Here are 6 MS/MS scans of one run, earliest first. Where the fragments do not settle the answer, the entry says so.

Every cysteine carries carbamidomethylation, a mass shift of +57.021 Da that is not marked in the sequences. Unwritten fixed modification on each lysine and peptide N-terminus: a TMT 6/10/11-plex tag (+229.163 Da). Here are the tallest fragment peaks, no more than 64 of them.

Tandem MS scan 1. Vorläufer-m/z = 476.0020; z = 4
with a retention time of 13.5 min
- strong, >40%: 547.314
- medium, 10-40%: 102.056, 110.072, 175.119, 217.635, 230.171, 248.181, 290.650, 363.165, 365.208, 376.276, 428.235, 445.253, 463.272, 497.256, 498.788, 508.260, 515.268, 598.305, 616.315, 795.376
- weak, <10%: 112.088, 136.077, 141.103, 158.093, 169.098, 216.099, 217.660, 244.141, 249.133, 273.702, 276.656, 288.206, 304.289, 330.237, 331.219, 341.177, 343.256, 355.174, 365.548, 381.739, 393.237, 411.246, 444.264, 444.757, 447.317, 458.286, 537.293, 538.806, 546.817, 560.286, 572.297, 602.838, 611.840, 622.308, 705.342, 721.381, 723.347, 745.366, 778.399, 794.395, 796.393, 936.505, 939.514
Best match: no reliable match

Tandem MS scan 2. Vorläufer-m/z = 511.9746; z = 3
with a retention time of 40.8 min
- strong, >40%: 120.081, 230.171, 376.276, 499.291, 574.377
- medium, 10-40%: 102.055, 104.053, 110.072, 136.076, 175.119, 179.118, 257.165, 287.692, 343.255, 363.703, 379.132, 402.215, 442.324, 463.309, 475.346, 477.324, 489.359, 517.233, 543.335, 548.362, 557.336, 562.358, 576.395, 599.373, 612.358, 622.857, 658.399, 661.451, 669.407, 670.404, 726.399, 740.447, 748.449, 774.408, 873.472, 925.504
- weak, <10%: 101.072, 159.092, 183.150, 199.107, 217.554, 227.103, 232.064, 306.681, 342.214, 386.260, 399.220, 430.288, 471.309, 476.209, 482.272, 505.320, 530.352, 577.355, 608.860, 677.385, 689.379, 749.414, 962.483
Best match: VIDCGVLATK
Reliability: 0.85
Not ruled out: n/a
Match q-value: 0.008 | From protein: peptidylprolyl isomerase (Nktr, A0A8I6A540)
Fragment annotation: 230.171: whole tag | 376.276: y1 | 442.324: b2 | 477.324: y2 | 530.352: y3-H2O | 548.362: y3 | 661.451: y4 | 774.408: b5 | 873.472: b6

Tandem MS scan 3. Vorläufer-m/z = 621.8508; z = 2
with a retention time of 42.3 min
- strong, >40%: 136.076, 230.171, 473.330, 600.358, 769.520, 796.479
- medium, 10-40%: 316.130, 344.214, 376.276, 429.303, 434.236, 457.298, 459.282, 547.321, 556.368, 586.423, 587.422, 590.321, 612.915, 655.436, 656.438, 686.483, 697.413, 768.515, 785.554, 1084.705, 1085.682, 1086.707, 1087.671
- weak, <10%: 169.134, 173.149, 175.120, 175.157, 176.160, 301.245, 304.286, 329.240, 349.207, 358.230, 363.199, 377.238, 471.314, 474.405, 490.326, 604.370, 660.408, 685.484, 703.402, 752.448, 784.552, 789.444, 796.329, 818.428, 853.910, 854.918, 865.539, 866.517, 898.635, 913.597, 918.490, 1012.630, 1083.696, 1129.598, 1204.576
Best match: not identified
Several fragments fit a peptide of similar m/z: TQMLDQEELLASTR [z=3] - 175.120: y1 | 363.199: y3 | 434.236: y4 | 547.321: y5 | 590.321: b3 | 660.408: y6 | 703.402: b4 | 789.444: y7 | 818.428: b5 | 918.490: y8 | 1204.576: b8

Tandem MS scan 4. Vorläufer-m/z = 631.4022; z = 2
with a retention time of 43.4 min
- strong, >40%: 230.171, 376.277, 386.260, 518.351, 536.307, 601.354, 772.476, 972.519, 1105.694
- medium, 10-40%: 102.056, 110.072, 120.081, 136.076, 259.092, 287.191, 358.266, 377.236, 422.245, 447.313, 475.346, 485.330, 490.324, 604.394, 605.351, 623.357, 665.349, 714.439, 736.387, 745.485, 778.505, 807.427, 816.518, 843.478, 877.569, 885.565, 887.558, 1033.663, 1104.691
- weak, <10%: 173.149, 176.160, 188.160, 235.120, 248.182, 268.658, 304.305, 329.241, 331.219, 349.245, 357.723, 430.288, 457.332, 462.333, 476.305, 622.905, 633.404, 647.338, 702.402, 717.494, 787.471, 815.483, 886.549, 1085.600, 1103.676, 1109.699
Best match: FLPAEVK
Reliability: 0.60
Not ruled out: n/a
Fragment annotation: 102.056: immonium E | 120.081: immonium F | 230.171: whole tag | 349.245: a1 | 358.266: y1-H2O | 376.277: y1 | 377.236: b1 | 457.332: y2-H2O | 462.333: a2 | 475.346: y2 | 490.324: b2 | 604.394: y3 | 772.476: y5 | 787.471: b5 | 885.565: y6
Probably co-isolated: TVGNIEELAAECK [z=3] - 430.288: b2 | 536.307: y2 | 601.354: b4 | 665.349: y3 | 714.439: b5 | 736.387: y4 | 807.427: y5 | 843.478: b6 | 972.519: b7 | 1085.600: b8

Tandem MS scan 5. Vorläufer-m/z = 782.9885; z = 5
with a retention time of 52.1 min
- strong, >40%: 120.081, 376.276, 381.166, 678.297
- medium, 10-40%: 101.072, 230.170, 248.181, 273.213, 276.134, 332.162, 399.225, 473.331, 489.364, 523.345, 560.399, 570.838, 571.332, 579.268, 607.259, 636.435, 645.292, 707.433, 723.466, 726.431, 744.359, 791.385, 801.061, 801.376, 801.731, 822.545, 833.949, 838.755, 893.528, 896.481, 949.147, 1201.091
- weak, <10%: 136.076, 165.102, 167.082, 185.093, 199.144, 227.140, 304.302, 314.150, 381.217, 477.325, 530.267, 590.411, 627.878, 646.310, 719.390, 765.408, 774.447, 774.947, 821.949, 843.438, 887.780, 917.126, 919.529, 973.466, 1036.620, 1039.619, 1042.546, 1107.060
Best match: no reliable match

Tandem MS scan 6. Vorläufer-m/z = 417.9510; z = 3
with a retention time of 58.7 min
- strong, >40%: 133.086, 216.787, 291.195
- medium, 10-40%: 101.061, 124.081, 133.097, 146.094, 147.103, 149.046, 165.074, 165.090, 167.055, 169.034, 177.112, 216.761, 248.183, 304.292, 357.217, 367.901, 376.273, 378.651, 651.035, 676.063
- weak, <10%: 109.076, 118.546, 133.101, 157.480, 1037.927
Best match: unknown

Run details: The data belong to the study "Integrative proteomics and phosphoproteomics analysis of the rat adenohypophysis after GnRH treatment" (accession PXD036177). The sample is from Rattus norvegicus. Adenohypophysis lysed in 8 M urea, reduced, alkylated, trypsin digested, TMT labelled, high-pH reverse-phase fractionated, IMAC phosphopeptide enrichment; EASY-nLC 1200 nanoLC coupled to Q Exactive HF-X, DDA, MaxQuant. Sample details: material: adenohypophysis; multiplexed conditions: negative control and GnRH (gonadorelin) treated. Enzyme: trypsin. Fragmentation used: HCD.